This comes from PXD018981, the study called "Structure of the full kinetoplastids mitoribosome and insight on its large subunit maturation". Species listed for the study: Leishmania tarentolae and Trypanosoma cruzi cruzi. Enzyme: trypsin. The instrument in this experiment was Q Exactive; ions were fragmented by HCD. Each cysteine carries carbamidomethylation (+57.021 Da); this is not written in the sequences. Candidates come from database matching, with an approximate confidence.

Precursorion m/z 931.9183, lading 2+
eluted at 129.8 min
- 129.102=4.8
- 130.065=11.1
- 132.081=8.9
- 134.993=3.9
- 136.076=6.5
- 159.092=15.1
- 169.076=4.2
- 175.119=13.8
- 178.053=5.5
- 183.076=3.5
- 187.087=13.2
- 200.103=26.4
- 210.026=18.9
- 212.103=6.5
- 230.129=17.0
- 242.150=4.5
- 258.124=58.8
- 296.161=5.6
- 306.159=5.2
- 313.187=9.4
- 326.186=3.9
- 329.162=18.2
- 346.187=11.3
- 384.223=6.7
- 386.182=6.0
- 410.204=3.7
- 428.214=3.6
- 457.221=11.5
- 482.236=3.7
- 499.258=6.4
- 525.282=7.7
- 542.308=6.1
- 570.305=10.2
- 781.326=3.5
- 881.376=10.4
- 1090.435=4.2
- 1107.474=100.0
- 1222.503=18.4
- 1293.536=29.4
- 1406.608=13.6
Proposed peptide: AWAQLADPETGCAWMR
Match probability: 99%
Runners-up: none found
Formula: C81H119N23O24S2
Theoretical neutral mass: 1861.8240 Da
Share of listed intensity explained: 71%
Bond coverage: 9 of 15
Protein match: Nudix hydrolase domain-containing protein (LtaPh_3226300, A0A640KVK5)
Precursor neutral mass: 1861.822 Da
Order not shown by the fragments: A1-W2, P8-E9, T10-W14
Assigned peaks: 1107.47 (y9), 258.12 (b2), 1293.54 (y11), 200.10 (int. AQ), 1222.50 (y10), 329.16 (b3), 230.13 (a2), 159.09 (imm(W)), 175.12 (y1), 457.22 (b4), 881.38 (y7), 570.31 (b5), 313.19 (int. AQL), 384.22 (int. AQLA), 542.31 (a5), 386.18 (int. WAQ), 306.16 (y2), 242.15 (int. QL), 428.21 (int. QLAD)